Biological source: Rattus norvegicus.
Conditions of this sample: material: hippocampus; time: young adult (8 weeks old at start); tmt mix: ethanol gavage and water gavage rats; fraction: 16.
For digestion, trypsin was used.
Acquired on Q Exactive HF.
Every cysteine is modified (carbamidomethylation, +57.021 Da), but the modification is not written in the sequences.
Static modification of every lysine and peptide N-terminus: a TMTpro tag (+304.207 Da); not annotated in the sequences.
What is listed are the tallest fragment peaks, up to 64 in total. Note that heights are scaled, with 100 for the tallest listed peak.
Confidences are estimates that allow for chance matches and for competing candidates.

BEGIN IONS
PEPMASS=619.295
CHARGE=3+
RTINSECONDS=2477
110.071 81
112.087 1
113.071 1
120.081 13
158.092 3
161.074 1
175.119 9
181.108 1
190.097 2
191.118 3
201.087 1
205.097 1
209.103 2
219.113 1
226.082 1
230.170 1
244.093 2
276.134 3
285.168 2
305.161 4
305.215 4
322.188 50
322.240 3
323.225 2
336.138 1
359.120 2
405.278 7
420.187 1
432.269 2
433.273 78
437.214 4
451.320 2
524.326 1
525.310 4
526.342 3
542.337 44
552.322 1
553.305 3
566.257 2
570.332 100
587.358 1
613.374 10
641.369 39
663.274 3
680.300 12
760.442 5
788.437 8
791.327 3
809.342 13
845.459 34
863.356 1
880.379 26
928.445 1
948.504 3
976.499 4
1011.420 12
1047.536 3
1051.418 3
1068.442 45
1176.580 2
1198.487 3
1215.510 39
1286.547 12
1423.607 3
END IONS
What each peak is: y1 +R = 175.119; y2 +F = 322.188; y3 +D = 437.214; y3 2+ = 219.113; y4 +E = 566.257; y5 +N = 680.300; y6 +E = 809.342; y7 +A = 880.379; y8 +M = 1011.420; y9 +G = 1068.442; y10 +F = 1215.510; y11 +A = 1286.547; y12 +H = 1423.607; b1 +Q = 433.273; b2 +H = 570.332; b3 +A = 641.369; b4 +F = 788.437; b5 +G = 845.459; b6 +M = 976.499; b7 +A = 1047.536; b8 +E = 1176.580; y1-NH3 = 158.092; y2-NH3 = 305.161; y3-NH3 = 420.187; y5-NH3 = 663.274; y6-H2O = 791.327; y7-NH3 = 863.356; y9-NH3 = 1051.418; y10-NH3 = 1198.487; b2-H2O = 552.322; b2-NH3 = 553.305; a1 = 405.278; a2 = 542.337; a3 = 613.374; a4 = 760.442; a6 = 948.504; precursor 2+ = 928.445; int HA-CO = 181.108; int AE = 201.087; int FG = 205.097; int HA = 209.103; int EN-H2O = 226.082; int EN = 244.093; int AFG = 276.134; int FGM = 336.138; int NED = 359.120; immonium H = 110.071; immonium R-NH3 = 112.087; immonium F = 120.081; cleaved tag = 305.215
ID: QHAFGMAENEDFR
Match confidence: high
Lower-ranked matches: none found
Calculated mass: 1854.8644 Da
Bond coverage: 12 of 12
From protein: Synapsin-2 (Syn2, Q63537)
Position in protein: 188-200
Taxon: Rattus norvegicus
Observed mass: 1854.863 Da
Residues whose order the peaks leave open: none